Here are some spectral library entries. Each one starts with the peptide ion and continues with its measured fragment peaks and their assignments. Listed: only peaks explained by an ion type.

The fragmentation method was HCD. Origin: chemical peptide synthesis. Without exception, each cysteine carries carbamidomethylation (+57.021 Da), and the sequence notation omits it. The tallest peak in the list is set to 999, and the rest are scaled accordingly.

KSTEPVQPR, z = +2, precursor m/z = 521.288
596.352 999 y5
913.477 882 y8
826.443 510 y7
725.391 203 y6
198.123 125 b2-H2O
325.185 112 internal PVQ
272.171 112 y2
255.146 110 y2-NH3
895.457 71 y8-H2O
298.681 69 y5(2+)
579.322 65 y5-NH3
512.784 63 p-NH3(2+)
101.107 59 a1
400.228 57 y3
446.221 57 b4
216.134 50 b2
Probability: 99%

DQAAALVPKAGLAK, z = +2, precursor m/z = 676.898
684.440 999 y7
244.093 966 b2
315.130 600 b3
538.334 310 internal PKAGLA
467.297 260 internal PKAGL
226.155 222 internal PK
783.508 214 y8
459.293 203 y5
386.167 194 b4
227.066 174 b2-NH3
967.630 165 y10
896.592 139 y9
457.204 132 b5
1038.667 116 y11
388.255 114 y4
369.140 95 b4-NH3
226.083 92 b2-H2O
214.119 91 internal AAA
298.103 86 b3-NH3
327.202 85 internal AAAL
256.165 83 internal AAL
1109.702 77 y12
129.102 72 y1-H2O
297.192 69 internal PKA
218.150 65 y2
440.175 62 b5-NH3
587.387 60 y6
313.187 56 internal AGLA
147.113 53 y1
570.287 53 b6
216.098 45 a2
354.213 41 internal PKAG
370.245 41 y4-H2O
297.119 40 b3-H2O
129.066 39 internal AG
242.150 36 internal AGL
143.082 35 internal AA
439.196 32 b5-H2O
396.263 31 internal VPKA
185.128 31 internal AL
325.221 30 internal VPK
115.087 29 internal AA-CO
130.086 28 y1-NH3
355.236 28 internal AALV
Probability: 99%

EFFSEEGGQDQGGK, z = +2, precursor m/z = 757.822
746.341 999 y8
1091.458 846 y11
875.383 763 y9
277.118 599 b2
1238.526 428 y12
249.123 419 a2
1004.425 409 y10
120.081 400 imm. F
619.766 385 y12(2+)
261.155 259 y3
689.320 239 y7
406.176 189 b3-H2O
493.208 167 b4-H2O
504.240 165 y5
424.186 160 b3
389.213 151 y4
622.249 135 b5-H2O
259.107 125 b2-H2O
857.372 124 y9-H2O
610.761 119 y12-H2O(2+)
199.071 96 internal SE-H2O
748.812 94 p-H2O(2+)
204.134 78 y2
632.300 76 y6
1073.448 75 y11-H2O
217.081 71 internal SE
986.415 71 y10-H2O
546.233 69 y11(2+)
511.217 69 b4
640.261 68 b5
235.107 67 internal FS
769.301 61 b6
751.291 57 b6-H2O
372.186 54 y4-NH3
858.363 54 y9-NH3
207.112 53 internal FS-CO
1074.437 47 y11-NH3
729.317 47 y8-NH3
259.092 47 internal EE
217.096 42 internal FS-H2O
693.299 42 y13(2+)
364.148 38 internal FSE
147.112 36 y1
537.229 36 y11-H2O(2+)
502.716 30 y10(2+)
346.141 30 internal FSE-H2O
1254.485 24 b11
1220.516 24 y12-H2O
1126.430 22 b10
684.294 20 y13-H2O(2+)
Probability: 99%

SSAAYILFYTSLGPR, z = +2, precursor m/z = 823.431
1053.573 999 y9
940.489 843 y8
793.415 638 y7
1166.658 542 y10
593.290 444 b6
329.191 374 y3
630.360 345 y6
480.207 326 b5
529.304 287 y5
706.372 251 b7
1329.690 231 y11
462.194 230 b5-H2O
575.280 222 b6-H2O
317.143 220 b4
272.169 158 y2
853.440 139 b8
1117.540 139 b10
246.107 113 b3
452.212 94 a5
120.079 43 imm. F
Probability: 99%

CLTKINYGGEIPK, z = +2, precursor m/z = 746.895
244.165 999 y2
246.127 393 a2
129.102 262 y1-H2O
1136.543 200 b10
375.170 193 b3
226.154 170 y2-H2O
990.526 168 y9
274.121 158 b2
877.443 156 y8
147.113 143 y1
1219.671 134 y11
1249.618 130 b11
616.354 126 b5
230.150 118 internal TK
1118.615 96 y10
600.331 77 y6
598.343 72 b5-H2O
610.337 60 y11(2+)
763.398 56 y7
730.382 53 b6
1232.619 52 b11-H2O 13C
559.817 47 y10(2+)
738.386 47 p-NH3(2+)
136.075 45 imm. Y
357.250 45 y3
893.457 44 b7
503.265 43 b4
737.885 38 p-H2O(2+)
212.139 38 internal TK-H2O
130.086 36 y1-NH3
133.043 35 a1
1231.614 34 b11-H2O
1007.494 34 b9
568.772 33 b10(2+)
1108.549 33 a10
407.157 32 internal YGGE
485.253 31 b4-H2O
187.071 29 internal GE
543.314 29 y5
357.164 28 b3-H2O
950.479 24 b8
244.092 22 internal GGE
228.134 22 internal IN
504.255 22 b9(2+)
Probability: 99%

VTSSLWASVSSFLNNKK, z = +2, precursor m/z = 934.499
1194.648 999 y11
1123.608 840 y10
1380.724 828 y12
937.510 666 y8
357.177 350 b4-H2O
1036.572 276 y9
850.475 246 y7
201.123 243 b2
270.144 241 b3-H2O
470.263 224 b5-H2O
503.293 203 y4
159.091 198 imm. W
616.377 196 y5
460.279 177 a5
674.350 151 b6
1177.632 147 y11-NH3
488.271 145 b5
1363.695 141 y12-NH3
763.445 128 y6
745.384 125 b7
1106.583 123 y10-NH3
389.202 120 internal TSSL
389.250 118 y3
690.864 117 y12(2+)
173.128 111 a2
486.265 111 y4-NH3
920.473 107 y8-NH3
656.343 82 b6-H2O
129.102 80 y1-H2O
375.189 80 b4
834.444 75 y15(2+)
183.112 71 b2-H2O
474.233 69 internal SSLW
925.490 66 p-H2O(2+)
1493.792 63 y13
300.171 60 internal LW
275.208 59 y2
387.203 55 internal SLW
727.378 54 b7-H2O
288.154 53 b3
1019.552 52 y9-NH3
243.144 49 internal NK
1667.884 49 y15
Probability: 99%